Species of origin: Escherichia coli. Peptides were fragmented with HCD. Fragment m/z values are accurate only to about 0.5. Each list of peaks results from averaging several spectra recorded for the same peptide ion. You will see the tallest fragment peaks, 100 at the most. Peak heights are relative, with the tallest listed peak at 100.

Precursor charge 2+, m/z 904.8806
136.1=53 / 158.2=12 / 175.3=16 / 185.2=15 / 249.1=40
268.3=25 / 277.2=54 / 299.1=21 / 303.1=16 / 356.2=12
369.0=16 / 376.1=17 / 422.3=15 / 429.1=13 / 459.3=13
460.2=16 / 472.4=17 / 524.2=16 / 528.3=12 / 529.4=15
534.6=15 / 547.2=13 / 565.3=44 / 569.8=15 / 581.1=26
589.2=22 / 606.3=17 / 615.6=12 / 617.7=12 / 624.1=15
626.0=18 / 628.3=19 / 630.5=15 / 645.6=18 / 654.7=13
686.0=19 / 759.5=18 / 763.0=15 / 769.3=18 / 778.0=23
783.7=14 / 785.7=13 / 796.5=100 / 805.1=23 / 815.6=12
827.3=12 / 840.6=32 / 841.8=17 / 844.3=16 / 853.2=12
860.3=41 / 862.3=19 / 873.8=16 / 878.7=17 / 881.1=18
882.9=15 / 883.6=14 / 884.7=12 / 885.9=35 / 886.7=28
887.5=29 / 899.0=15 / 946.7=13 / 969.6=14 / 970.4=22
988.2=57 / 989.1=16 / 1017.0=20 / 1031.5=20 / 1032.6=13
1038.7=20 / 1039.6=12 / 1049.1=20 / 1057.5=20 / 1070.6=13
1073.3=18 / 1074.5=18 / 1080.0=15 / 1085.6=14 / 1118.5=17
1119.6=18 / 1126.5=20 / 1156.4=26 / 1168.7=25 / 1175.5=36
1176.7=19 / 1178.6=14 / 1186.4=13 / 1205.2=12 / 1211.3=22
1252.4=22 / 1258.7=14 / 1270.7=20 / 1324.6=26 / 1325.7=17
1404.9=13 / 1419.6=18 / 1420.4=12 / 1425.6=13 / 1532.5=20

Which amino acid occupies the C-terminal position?
That is lysine (K).

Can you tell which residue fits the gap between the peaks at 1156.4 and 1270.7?
Here the gap is 114.3, a match for asparagine (N) with its residue mass of 114.0.

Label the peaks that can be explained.
y5 at 565.3, y8 +EM(ox)E at 970.4, y9 +D at 1085.6, y10 +A at 1156.4, y11 +N at 1270.7, y12 +C(mmts) at 1419.6, y13 +L at 1532.5, b2 +YL at 277.2, b11-NH3 at 1324.6, a2 at 249.1, b11-NH3+i at 1325.7, y12+i at 1420.4

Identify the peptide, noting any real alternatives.
YLLC(mmts)NADEM(ox)EPGTYK, 0.99

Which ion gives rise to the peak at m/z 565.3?
Assignment for m/z 565.3: y5, i.e. the last 5 residues (PGTYK), charge 1+.